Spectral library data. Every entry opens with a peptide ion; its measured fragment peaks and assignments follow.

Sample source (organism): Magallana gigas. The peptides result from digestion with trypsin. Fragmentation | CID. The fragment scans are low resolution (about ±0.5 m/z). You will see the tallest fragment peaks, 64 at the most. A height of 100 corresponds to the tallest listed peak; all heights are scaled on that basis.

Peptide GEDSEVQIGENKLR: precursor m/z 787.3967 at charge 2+
288.38 3 (y2),
302.24 2 (b3),
401.27 2,
416.40 4 (y3),
470.59 4,
482.26 4,
500.27 6 (b5-H2O),
518.14 5 (b5),
529.12 11 (y9(2+)),
530.47 22 (y4),
531.49 3 (y4 13C),
581.42 3,
593.69 6,
599.26 10 (b6-H2O),
600.25 2,
617.27 7 (b6),
628.31 6,
637.13 70 (y11(2+)),
659.45 9 (y5),
660.42 2 (y5 13C),
685.33 3,
686.10 6,
694.69 40 (y12(2+)),
699.49 6 (y6-NH3),
716.50 100 (y6),
717.51 28 (y6 13C),
722.71 2,
724.10 3,
727.25 5,
728.34 3,
745.30 6 (b7),
747.08 3,
748.16 2,
756.07 4,
759.52 4,
765.18 5,
770.06 30,
777.79 4,
778.48 17 (precursor-H2O(2+)),
779.10 35,
812.55 3 (y7-NH3),
829.58 48 (y7),
830.55 17 (y7 13C),
840.43 8 (b8-H2O),
841.36 3,
858.33 13 (b8),
859.36 4 (b8 13C),
939.59 6 (y8-H2O),
940.58 16 (y8-NH3),
941.64 6 (y8-NH3 13C),
957.62 53 (y8),
958.65 20 (y8 13C),
1039.71 2 (y9-NH3),
1044.45 5 (b10),
1045.46 2 (b10 13C),
1056.63 30 (y9),
1057.75 12 (y9 13C),
1185.65 4 (y10),
1186.74 2 (y10 13C),
1286.67 2 (b12),
1381.60 2,
1382.56 2,
1399.61 6 (b13),
1400.74 5 (b13 13C)
Match confidence: 0.99

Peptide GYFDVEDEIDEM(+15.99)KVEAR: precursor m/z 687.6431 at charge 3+
221.08 2 (b2),
323.20 2,
368.16 1,
375.23 1,
430.73 1,
483.23 1,
497.59 6 (y8(2+)),
529.82 1,
554.12 4,
564.32 1,
574.55 1,
581.51 1,
582.30 6 (b5),
583.32 2,
608.65 2,
614.61 23 (y15(3+)),
618.63 2 (y10(2+)),
660.54 3,
665.67 1,
666.57 2,
669.20 2,
670.23 4,
671.45 2,
672.61 1,
676.04 19 (y11(2+)),
678.32 3,
679.29 7,
711.45 2,
731.37 2,
732.04 2,
740.67 39 (y12(2+)),
781.21 1,
789.94 9 (y13(2+)),
790.61 6,
794.71 1,
805.97 1,
826.20 1,
835.17 1,
847.72 45 (y14(2+)),
908.41 1,
911.87 2,
912.58 2,
921.29 100 (y15(2+)),
922.52 1,
1068.36 1
Match confidence: 0.99

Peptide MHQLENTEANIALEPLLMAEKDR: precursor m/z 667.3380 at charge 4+
418.93 4,
470.19 3,
474.51 3,
483.55 12,
492.38 11 (b8(2+) or b4-H2O),
518.70 11,
519.42 9,
527.92 9 (b9(2+)),
536.82 4,
537.51 3,
538.63 3,
562.35 7,
576.06 10,
576.91 4,
580.97 7,
584.96 14 (b10(2+)),
601.53 19 (y10(2+)),
602.54 3,
610.68 3,
618.65 4,
622.97 3,
624.07 6,
627.54 9,
632.41 20 (b11-H2O(2+)),
633.12 31,
638.67 4,
639.46 4,
641.55 76 (b11(2+)),
642.66 5,
649.43 3,
650.21 5,
651.10 4,
652.14 8,
654.52 11,
657.95 40 (y11(2+)),
658.72 50,
659.62 6,
681.47 4,
682.53 3,
693.46 100 (y12(2+)),
694.11 69,
725.05 7,
732.98 5,
733.86 4,
749.91 13 (y13(2+)),
750.62 12,
753.51 3,
794.50 4,
798.22 4,
807.24 25 (y14(2+)),
833.95 4,
834.66 4,
842.46 17 (y15(2+)),
843.19 23,
844.54 5,
845.49 7,
846.44 4,
875.58 3,
906.99 7 (y16(2+)),
907.68 4,
928.21 3,
974.54 4,
983.53 4 (b8),
1072.75 4
Match confidence: 0.99

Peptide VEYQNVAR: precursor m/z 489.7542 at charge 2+
175.15 5 (y1),
183.13 2,
201.13 10 (a2),
229.09 22 (b2),
246.20 10 (y2),
292.21 2,
329.24 2,
345.32 4 (y3),
347.28 4,
367.54 4,
374.58 3,
375.76 20 (y6(2+)),
389.23 2,
392.18 4 (b3),
393.03 4,
401.09 4,
402.20 2,
418.28 5,
431.48 2,
440.24 4 (y7(2+)),
443.31 3,
445.39 2,
446.40 2,
448.96 2,
454.21 2,
456.77 2,
457.67 2,
459.26 15 (y4),
460.27 3 (y4 13C),
461.43 2,
462.34 2,
466.98 2,
468.00 2,
471.12 23,
472.21 23,
473.42 3,
477.04 2,
478.03 6,
480.01 28,
480.86 10,
481.47 6,
512.41 2,
517.44 3,
520.30 3 (b4),
541.33 2,
559.31 4,
560.50 2,
571.40 2,
578.91 2,
587.45 14 (y5),
588.44 6 (y5 13C),
589.37 2,
608.45 4,
630.39 2,
634.15 3,
670.46 2,
716.30 4 (b6-NH3),
733.31 6,
734.35 2,
750.48 100 (y6),
751.53 14 (y6 13C),
787.21 2,
804.42 3 (b7),
879.46 4 (y7)
Match confidence: 0.99